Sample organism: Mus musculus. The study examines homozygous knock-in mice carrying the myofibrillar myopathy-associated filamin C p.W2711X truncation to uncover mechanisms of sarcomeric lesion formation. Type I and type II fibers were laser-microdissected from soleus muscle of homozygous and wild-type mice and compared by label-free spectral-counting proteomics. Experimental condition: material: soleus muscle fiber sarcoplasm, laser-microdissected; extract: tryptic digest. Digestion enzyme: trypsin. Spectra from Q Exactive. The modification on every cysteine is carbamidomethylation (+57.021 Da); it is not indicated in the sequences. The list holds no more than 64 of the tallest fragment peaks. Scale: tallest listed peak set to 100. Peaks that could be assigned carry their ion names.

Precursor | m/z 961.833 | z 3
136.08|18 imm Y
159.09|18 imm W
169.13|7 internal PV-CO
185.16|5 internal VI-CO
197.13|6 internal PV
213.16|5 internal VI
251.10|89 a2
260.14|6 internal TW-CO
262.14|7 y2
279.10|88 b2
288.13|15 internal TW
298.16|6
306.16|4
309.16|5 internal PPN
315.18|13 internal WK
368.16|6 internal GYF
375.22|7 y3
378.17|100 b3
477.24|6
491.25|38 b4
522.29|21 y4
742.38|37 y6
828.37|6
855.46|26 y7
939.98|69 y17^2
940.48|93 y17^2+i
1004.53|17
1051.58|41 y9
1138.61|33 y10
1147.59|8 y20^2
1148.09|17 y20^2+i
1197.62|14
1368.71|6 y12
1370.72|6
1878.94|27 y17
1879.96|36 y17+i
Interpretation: DYVIVTWKPPNTTTESPVIGYFIDK
Chance of being right: 99%
Chemical formula: C136H203N29O40
Matched intensity: 93%
Backbone bonds with an ion: 13 of 24
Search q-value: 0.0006
Protein: Myomesin 2 (Myom2, Q14BI5)
Organism: Mus musculus
Residues the ladder does not order: D1-Y2, T6-K8, P9-T13, T14-E15, P17-V18, G20-Y21, D24-K25